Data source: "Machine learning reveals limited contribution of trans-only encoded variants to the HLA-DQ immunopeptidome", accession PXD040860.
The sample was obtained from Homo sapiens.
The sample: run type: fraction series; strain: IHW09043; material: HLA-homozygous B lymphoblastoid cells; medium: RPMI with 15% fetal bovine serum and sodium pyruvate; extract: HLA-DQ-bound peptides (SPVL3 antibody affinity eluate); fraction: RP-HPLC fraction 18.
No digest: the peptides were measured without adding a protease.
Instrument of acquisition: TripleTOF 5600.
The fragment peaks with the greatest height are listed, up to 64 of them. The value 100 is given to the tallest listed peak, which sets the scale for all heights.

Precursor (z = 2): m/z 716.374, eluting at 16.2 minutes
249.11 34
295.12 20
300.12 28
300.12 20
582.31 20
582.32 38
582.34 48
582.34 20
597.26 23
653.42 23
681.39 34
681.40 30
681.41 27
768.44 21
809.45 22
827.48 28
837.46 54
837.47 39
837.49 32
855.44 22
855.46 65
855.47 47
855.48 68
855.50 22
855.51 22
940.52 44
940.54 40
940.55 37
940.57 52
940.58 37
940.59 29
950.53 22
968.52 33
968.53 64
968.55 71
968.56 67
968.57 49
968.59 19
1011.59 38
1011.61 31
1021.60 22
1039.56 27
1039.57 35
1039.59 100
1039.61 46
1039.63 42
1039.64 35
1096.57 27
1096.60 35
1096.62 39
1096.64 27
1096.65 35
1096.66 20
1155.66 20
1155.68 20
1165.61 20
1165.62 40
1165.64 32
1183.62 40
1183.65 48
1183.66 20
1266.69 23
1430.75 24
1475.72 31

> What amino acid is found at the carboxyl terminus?
Glutamate, E.

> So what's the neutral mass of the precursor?
With 1.00728 as the proton mass, (m/z − 1.00728) × 2 = 1430.733 Da.

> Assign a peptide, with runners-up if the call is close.
APRSVAVSSIAGSTE
P(correct): 99%

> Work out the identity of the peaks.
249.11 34 y2
295.12 20 ?
300.12 28 ?
300.12 20 ?
582.31 20 ?
582.32 38 ?
582.34 48 b6
582.34 20 ?
597.26 23 ?
653.42 23 ?
681.39 34 ?
681.40 30 b7
681.41 27 ?
768.44 21 b8
809.45 22 ?
827.48 28 ?
837.46 54 b9-H2O
837.47 39 ?
837.49 32 ?
855.44 22 ?
855.46 65 ?
855.47 47 b9
855.48 68 ?
855.50 22 ?
855.51 22 ?
940.52 44 ?
940.54 40 ?
940.55 37 a10
940.57 52 ?
940.58 37 ?
940.59 29 ?
950.53 22 b10-H2O
968.52 33 ?
968.53 64 ?
968.55 71 b10
968.56 67 ?
968.57 49 ?
968.59 19 ?
1011.59 38 a11
1011.61 31 ?
1021.60 22 b11-H2O
1039.56 27 ?
1039.57 35 ?
1039.59 100 b11
1039.61 46 ?
1039.63 42 ?
1039.64 35 ?
1096.57 27 ?
1096.60 35 b12
1096.62 39 ?
1096.64 27 ?
1096.65 35 ?
1096.66 20 ?
1155.66 20 ?
1155.68 20 ?
1165.61 20 ?
1165.62 40 b13-H2O
1165.64 32 ?
1183.62 40 ?
1183.65 48 b13
1183.66 20 ?
1266.69 23 b14-H2O
1430.75 24 ?
1475.72 31 ?

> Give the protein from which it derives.
Interleukin-27 receptor subunit alpha (IL27RA, Q6UWB1), residues 322 to 336.

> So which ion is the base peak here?
It is b11 at m/z 1039.59: the first 11 residues (APRSVAVSSIA), charge 1+.